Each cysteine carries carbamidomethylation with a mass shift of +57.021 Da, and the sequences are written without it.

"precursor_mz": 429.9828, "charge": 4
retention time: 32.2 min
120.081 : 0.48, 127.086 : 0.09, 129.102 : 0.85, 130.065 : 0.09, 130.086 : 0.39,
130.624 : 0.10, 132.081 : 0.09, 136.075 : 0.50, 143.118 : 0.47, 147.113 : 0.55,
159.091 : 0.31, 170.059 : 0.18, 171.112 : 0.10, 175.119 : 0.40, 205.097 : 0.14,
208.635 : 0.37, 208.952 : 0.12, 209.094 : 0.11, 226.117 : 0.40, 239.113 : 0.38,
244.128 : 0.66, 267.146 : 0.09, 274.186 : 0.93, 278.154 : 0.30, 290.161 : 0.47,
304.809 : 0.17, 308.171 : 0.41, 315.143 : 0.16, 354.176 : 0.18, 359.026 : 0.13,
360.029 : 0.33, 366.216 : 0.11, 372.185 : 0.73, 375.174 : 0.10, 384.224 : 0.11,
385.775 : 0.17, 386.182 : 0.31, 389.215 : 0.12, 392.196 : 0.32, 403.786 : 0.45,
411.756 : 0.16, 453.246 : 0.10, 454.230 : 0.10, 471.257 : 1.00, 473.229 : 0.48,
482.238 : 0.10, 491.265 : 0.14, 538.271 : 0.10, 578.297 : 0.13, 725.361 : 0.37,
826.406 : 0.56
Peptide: DKQVIGIHTFSVNMK, almost certain, 99%
Elemental formula: C76H125N21O22S | Monoisotopic mass: 1715.9029 Da | Error: -0.5 ppm | Explained intensity: 62% | Backbone bonds with an ion: 11 of 14 | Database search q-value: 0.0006 | Protein match: Scm-like with four MBT domains protein 1 (SFMBT1, Q9UHJ3) | Residues: 266-280 | Residues the ladder does not order: D1-K2, I5-I7
What each peak is:
y(1): 147.113
y(2): 278.154
y(3): 392.196
y(4): 491.265
y(5): 578.297
y(6): 725.361
y(7): 826.406
y(8)++: 482.238
b(2): 244.128
b(3): 372.185
b(4): 471.257
y(1)-H2O: 129.102
y(1)-NH3: 130.086
y(3)-NH3: 375.174
y(8)-H2O++: 473.229
b(2)-H2O: 226.117
b(3)-H2O: 354.176
b(4)-H2O: 453.246
b(4)-NH3: 454.230
IG-CO internal: 143.118
IG internal: 171.112
HT internal: 239.113
GIH internal: 308.171
HTF internal: 386.182
imm F: 120.081

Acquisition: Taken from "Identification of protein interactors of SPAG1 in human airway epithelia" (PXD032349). The specimen is from Homo sapiens. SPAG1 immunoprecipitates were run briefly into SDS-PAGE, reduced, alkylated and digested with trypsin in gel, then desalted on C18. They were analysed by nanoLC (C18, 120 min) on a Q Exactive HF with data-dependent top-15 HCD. Cleaved with trypsin. The peptide ions were fragmented by HCD; the mass spectrometer was Q Exactive HF.